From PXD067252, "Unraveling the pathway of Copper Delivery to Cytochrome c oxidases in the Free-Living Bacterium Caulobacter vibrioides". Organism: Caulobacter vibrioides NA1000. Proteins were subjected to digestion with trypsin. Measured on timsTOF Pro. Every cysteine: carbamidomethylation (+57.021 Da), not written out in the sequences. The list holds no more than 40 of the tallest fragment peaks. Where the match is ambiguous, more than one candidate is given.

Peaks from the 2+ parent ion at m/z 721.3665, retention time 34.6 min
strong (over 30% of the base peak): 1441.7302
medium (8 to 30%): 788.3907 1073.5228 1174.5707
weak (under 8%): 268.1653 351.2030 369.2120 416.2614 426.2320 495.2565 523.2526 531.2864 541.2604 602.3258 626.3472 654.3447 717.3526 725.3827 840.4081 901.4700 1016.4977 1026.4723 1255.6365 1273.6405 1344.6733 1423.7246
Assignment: PAVTGDLADADALGR, 99%
Modifications: none
Elemental formula: C60H100N18O23
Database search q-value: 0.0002
Protein: TonB-dependent outer membrane receptor (CCNA_01034, A0A0H3C8G9)
Residues: 71-85
Protein's organism: Caulobacter vibrioides
Cleavage: one end was not made by the enzyme
Residues whose order the peaks leave open: A12-R15
Fragment assignments: b3+ 268.17 | b4-H2O+ 351.20 | b4+ 369.21 | y4+ 416.26 | b5+ 426.23 | b6-H2O+ 523.25 | y5+ 531.29 | b6+ 541.26 | y6+ 602.33 | a7+ 626.35 | b7+ 654.34 | y7+ 717.35 | b8+ 725.38 | y8+ 788.39 | b9+ 840.41 | y9+ 901.47 | y10+ 1016.50 | b11+ 1026.47 | y11+ 1073.52 | y12+ 1174.57 | y13-H2O+ 1255.64 | y13+ 1273.64 | y14+ 1344.67 | precursor+ 1441.73